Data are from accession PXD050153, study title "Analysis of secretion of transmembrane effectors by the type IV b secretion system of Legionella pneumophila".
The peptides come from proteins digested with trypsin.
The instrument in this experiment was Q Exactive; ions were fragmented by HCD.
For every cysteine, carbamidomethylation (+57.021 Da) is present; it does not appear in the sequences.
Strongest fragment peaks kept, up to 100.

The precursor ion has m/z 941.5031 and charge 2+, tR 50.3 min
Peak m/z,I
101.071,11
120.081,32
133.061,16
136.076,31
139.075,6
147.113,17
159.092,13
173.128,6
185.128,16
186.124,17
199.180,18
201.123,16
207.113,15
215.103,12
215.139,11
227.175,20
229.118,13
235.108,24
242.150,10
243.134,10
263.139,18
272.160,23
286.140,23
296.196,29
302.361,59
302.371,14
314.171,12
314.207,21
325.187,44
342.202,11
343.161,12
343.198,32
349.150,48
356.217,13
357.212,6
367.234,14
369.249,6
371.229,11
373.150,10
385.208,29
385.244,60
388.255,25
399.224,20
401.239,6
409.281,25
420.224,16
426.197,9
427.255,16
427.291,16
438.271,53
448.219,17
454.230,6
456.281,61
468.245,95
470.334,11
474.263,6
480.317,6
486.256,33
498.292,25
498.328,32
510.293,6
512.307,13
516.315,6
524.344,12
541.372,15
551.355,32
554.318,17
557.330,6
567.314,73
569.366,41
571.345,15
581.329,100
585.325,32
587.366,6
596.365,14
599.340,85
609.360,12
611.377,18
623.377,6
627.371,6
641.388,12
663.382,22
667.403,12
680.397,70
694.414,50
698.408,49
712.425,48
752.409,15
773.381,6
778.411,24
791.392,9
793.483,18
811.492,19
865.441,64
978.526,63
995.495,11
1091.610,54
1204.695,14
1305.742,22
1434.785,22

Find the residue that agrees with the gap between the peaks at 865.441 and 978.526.
Gap: 113.085 | Match: leucine or isoleucine (L/I) | Residue mass: 113.084

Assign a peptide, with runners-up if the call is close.
AYNVETLLLSDFQAGLK
Probability correct: 99%

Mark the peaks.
[(865.44, "y8"), (978.53, "y9"), (1091.61, "y10"), (349.15, "b3"), (120.08, "F immonium"), (136.08, "Y immonium"), (296.20, "int. LLS-H2O"), (388.26, "y4"), (778.41, "y7"), (235.11, "b2"), (1305.74, "y12"), (663.38, "y6"), (1434.79, "y13"), (314.21, "int. LLS"), (448.22, "b4"), (147.11, "y1"), (427.29, "int. LLLS"), (420.22, "a4"), (207.11, "a2"), (1204.70, "y11"), (343.16, "int. NVE"), (101.07, "Q immonium"), (371.23, "y4-NH3"), (242.15, "int. AGL"), (791.39, "b7"), (773.38, "b7-H2O"), (516.32, "y5")]